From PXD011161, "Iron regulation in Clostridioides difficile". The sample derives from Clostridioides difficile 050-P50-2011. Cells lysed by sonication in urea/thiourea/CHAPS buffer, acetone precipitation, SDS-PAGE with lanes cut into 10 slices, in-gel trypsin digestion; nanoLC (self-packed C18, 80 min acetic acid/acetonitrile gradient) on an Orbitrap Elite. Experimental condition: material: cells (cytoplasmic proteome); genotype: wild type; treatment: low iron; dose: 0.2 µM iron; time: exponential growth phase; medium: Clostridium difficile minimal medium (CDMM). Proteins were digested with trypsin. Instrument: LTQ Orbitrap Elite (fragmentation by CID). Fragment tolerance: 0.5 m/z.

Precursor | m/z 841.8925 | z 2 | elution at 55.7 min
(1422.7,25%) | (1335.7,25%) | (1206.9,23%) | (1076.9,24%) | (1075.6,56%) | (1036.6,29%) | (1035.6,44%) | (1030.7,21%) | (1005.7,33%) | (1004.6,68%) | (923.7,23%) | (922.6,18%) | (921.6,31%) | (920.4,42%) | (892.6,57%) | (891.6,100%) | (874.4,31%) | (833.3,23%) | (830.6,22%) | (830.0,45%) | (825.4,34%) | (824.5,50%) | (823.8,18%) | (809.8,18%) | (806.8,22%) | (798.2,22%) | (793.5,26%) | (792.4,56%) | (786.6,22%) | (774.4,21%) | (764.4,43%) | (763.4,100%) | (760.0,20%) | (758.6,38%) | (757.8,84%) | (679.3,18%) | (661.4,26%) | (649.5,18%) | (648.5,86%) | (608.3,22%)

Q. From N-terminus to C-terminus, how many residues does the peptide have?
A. Residues: 15.

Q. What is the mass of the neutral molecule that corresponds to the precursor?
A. That works out to 1681.770 Da: (m/z − 1.00728) × 2.

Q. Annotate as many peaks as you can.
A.
  648.5 y6
  763.4 y7 +D
  891.6 y8 +Q
  1004.6 y9 +I
  1075.6 y10 +A
  1335.7 y12 +EM
  1422.7 y13 +S
  608.3 b5
  679.3 b6 +A
  792.4 b7 +I
  920.4 b8 +Q
  1035.6 b9 +D
  661.4 b6-H2O
  774.4 b7-H2O
  833.3 p-H2O++
  649.5 y6 isotope
  764.4 y7 isotope
  793.5 b7 isotope
  892.6 y8 isotope
  921.6 b8 isotope
  1005.7 y9 isotope
  1036.6 b9 isotope

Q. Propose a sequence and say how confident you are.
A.
- M[+15.9949]LSEMAIQDPEGFAK [0.98]